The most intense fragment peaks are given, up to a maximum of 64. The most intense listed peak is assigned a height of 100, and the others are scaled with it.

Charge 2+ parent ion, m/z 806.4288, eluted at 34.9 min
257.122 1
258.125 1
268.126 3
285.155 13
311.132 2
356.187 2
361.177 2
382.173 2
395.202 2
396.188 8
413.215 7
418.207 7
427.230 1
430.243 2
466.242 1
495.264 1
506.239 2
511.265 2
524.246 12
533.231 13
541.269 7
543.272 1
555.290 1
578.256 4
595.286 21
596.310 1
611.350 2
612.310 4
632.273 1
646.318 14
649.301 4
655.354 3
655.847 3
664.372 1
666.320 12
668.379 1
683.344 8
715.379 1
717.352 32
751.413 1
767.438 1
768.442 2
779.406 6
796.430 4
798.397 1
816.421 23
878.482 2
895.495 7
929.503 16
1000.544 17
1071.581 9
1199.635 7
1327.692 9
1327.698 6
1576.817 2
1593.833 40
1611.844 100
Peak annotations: 361.18 y3, 418.21 y4, 533.23 y5, 646.32 y6, 717.35 y7, 816.42 y8, 929.50 y9, 1000.54 y10, 1071.58 y11, 1199.64 y12, 1327.70 y13, 285.16 b3, 413.22 b4, 541.27 b5, 612.31 b6, 683.34 b7, 796.43 b8, 895.50 b9, 798.40 y8-H2O, 655.35 y13-H2O²⁺, 655.85 y13-NH3²⁺, 268.13 b3-NH3, 395.20 b4-H2O, 396.19 b4-NH3, 524.25 b5-NH3, 595.29 b6-NH3, 666.32 b7-NH3, 779.41 b8-NH3, 878.48 b9-NH3, 1611.84 prec, 257.12 QQ internal, 427.23 VQQA internal
Suggested sequence: QGVQQAALVAIDGEGR
Certainty: 0.99
Mods: none
Chemical formula: C67H114N22O24
Error: +3.4 ppm
Source protein: Multimodular transpeptidase-transglycosylase PbpX (pbpX, A0A0H3C6C5)
Species: Caulobacter vibrioides

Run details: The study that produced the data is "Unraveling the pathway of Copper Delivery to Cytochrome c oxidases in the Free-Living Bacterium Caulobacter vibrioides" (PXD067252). The sample was prepared from Caulobacter vibrioides NA1000. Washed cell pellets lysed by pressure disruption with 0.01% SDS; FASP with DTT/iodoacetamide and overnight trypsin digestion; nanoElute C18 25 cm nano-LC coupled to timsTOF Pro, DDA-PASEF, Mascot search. Experimental condition: strain: NA1000; material: whole cells. Protein digestion was performed with trypsin. For these measurements the instrument was timsTOF Pro.